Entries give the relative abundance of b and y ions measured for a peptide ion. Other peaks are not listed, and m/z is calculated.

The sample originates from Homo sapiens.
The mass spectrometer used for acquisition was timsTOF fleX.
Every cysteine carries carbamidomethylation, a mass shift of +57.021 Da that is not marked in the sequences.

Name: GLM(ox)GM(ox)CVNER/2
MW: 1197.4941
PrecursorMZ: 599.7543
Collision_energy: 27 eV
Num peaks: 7
418.204 71 y3
517.273 100 y4
677.304 34 y5
824.339 86 y6
881.360 97 y7
1024.390 14 b9
1028.396 62 y8

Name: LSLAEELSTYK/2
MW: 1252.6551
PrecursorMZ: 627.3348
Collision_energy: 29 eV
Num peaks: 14
385.245 54 b4
411.224 55 y3
498.256 60 y4
514.287 61 b5
611.340 46 y5
643.330 14 b6
740.383 27 y6
756.414 50 b7
843.446 35 b8
869.425 100 y7
940.462 55 y8
944.494 55 b9
1053.546 27 y9
1140.578 79 y10

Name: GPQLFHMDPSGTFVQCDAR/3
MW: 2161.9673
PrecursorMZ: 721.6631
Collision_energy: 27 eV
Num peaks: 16
261.110 90 y4 2+
448.208 100 y7 2+
463.713 72 b8 2+
521.214 33 y4
543.293 43 b5
634.790 68 b12 2+
649.272 62 y5
708.324 44 b13 2+
748.341 19 y6
757.858 43 b14 2+
811.392 30 b7
895.409 47 y7
926.419 44 b8
996.457 8 y8
1004.954 34 y17 2+
1167.525 18 b11

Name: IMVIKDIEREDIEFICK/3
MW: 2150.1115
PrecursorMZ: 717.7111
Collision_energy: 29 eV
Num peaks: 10
671.855 59 b11 2+
700.406 27 b6
783.877 75 y12 2+
792.919 51 b13 2+
847.925 100 y13 2+
904.467 56 y14 2+
924.450 20 y7
954.001 47 y15 2+
1003.010 76 b16 2+
1019.521 30 y16 2+

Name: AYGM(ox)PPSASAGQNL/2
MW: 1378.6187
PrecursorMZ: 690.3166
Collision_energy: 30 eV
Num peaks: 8
431.225 48 y4
439.165 53 b4
502.262 100 y5
589.294 62 y6
660.331 39 y7
747.363 52 y8
791.339 27 b8
941.469 75 y10

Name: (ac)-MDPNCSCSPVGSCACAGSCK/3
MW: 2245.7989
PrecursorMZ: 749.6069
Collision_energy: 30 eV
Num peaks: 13
386.138 62 b3
394.175 60 y3
529.197 90 y10 2+
627.257 55 y12 2+
660.212 29 b5
682.265 42 y6
750.789 68 y14 2+
753.302 31 y7
794.305 58 y15 2+
979.868 100 y18 2+
1000.365 89 y9
1037.381 44 y19 2+
1057.386 68 y10

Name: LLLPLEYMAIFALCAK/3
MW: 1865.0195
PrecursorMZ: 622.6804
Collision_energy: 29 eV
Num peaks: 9
378.181 75 y3
562.302 51 y5
679.439 66 b6
709.370 100 y6
763.891 56 y13 2+
822.454 14 y7
842.502 46 b7
893.491 46 y8
1187.595 40 y10